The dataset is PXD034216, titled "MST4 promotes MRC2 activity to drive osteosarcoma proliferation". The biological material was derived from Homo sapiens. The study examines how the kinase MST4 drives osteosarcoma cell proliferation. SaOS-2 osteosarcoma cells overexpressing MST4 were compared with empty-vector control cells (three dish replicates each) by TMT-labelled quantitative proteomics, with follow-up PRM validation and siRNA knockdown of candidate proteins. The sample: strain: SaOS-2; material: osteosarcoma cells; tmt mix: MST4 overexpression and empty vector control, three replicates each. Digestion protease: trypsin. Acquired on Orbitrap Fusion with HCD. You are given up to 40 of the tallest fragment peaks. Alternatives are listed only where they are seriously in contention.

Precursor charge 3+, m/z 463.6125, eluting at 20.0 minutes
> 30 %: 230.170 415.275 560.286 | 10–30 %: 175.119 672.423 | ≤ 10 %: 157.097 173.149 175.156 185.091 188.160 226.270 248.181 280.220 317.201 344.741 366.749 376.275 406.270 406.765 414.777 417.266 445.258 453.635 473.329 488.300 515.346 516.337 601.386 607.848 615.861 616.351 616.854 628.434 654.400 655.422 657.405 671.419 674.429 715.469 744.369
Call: (+229.16)-SQDPSLK(+229.16)R (prob. 98%)
PTMs: a TMT 6/10/11-plex tag on the N-terminus and a TMT 6/10/11-plex tag on K7
Formula: C54[13C]8H107N15[15N]2O18
Theoretical neutral mass: 1387.8189 Da
Explained intensity: 71%
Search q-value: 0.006
From protein: Apoptosis-stimulating of p53 protein 2 (TP53BP2, Q13625)
Species: Homo sapiens
Assigned peaks: y5++ at 415.28; b3 at 560.29; cleaved tag at 230.17; y1 at 175.12; b2 at 445.26; y5-NH3++ at 406.77; b1 at 317.20; y5-H2O++ at 406.27; y4-NH3 at 715.47; internal PS at 185.09; y3-NH3 at 628.43; y2-NH3 at 515.35; a2 at 417.27; internal PS-CO at 157.10; y4++ at 366.75; b5 at 744.37